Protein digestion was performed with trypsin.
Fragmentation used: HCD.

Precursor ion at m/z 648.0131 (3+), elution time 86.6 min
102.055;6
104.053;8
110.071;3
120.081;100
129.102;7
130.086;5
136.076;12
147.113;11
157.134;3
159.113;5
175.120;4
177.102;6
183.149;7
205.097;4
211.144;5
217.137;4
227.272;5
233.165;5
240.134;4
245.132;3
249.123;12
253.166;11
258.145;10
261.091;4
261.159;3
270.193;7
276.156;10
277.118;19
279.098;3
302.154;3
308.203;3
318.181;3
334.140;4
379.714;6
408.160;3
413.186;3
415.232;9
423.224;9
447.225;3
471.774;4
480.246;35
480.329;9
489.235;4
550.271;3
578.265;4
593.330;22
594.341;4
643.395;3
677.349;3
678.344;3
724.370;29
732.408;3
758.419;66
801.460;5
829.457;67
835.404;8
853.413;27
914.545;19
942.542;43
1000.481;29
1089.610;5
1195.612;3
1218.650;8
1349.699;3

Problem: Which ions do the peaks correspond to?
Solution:
  102.055 imm(E)
  104.053 imm(M)
  120.081 imm(F)
  129.102 y1-H2O
  130.086 y1-NH3
  136.076 imm(Y)
  147.113 y1
  175.120 b3-H2O++
  177.102 int GF-CO
  183.149 int PL-CO
  205.097 int GF
  211.144 int PL
  217.137 int ML-CO
  233.165 int LF-CO
  245.132 int ML
  249.123 int FE-CO
  253.166 b2-NH3
  258.145 y2-H2O
  261.091 int EM
  261.159 int LF
  270.193 b2
  276.156 y2
  277.118 int FE
  279.098 int YD
  302.154 int MLG
  318.181 int LGF
  334.140 int GFE
  379.714 b6++
  408.160 int FEM
  415.232 b7++
  423.224 y3
  447.225 int DALF
  471.774 b8++
  480.246 y4
  480.329 b4
  489.235 int PLYD
  593.330 y5
  643.395 b5
  724.370 y6
  758.419 b6
  801.460 a7
  829.457 b7
  835.404 y7-H2O
  853.413 y7
  914.545 a8
  942.542 b8
  1000.481 y8
  1089.610 b9
  1218.650 b10
  1349.699 b11

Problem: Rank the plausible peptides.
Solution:
1) LRPLYDALFEMLGFEK (prob. 99%)

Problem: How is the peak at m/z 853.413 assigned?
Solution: m/z 853.413 = y7; the last 7 residues (EMLGFEK), charge 1+.

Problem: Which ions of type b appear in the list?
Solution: b2, b4, b5, b6, b7, b8, b9, b10 and b11.

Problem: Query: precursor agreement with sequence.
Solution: That is an error of +5.4 ppm, since the calculated m/z is 648.0096.